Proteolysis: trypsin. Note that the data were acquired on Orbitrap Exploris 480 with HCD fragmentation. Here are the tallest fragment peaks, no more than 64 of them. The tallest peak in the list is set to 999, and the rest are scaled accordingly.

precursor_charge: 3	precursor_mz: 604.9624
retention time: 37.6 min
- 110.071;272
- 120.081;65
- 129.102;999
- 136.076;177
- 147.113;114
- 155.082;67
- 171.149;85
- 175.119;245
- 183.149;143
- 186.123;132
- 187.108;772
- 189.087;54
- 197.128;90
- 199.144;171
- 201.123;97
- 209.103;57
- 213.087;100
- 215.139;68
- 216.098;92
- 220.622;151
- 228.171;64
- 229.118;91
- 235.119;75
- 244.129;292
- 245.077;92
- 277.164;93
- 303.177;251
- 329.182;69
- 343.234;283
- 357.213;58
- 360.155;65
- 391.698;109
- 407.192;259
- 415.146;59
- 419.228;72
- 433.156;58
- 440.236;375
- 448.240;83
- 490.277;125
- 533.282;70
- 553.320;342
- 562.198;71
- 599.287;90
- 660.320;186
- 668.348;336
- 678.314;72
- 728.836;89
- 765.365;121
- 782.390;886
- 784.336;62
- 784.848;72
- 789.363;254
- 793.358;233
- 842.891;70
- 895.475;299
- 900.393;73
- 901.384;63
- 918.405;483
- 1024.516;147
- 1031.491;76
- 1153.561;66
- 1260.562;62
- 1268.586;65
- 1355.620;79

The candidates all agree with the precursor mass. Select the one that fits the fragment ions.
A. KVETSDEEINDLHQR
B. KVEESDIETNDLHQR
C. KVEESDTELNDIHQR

A, namely KVETSDEEINDLHQR. Matched b and y ions: 26 for A, 16 for B and 21 for C.

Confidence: confident
Matched peaks: 782.390 y6, 918.405 b8, 440.236 y3, 553.320 y4, 668.348 y5, 895.475 y7, 110.071 imm. H, 789.363 b7, 303.177 y2, 175.119 y1, 793.358 y13^2, 660.320 b6, 220.622 y3^2, 1024.516 y8, 765.365 y6-NH3, 391.698 y6^2, 201.123 internal-VE-CO, 277.164 y4^2, 245.077 internal-DE, 229.118 internal-VE, 599.287 precursor-NH3^3, 728.836 y12^2, 448.240 y7^2, 1355.620 y11, 1031.491 b9, 900.393 b8-H2O, 784.848 y13-NH3^2, 678.314 y11^2, 842.891 y14^2, 1153.561 y9, 1268.586 y10, 228.171 b2, 901.384 b8-NH3, 1260.562 b11, 357.213 b3, 433.156 internal-ETSD, 189.087 internal-TS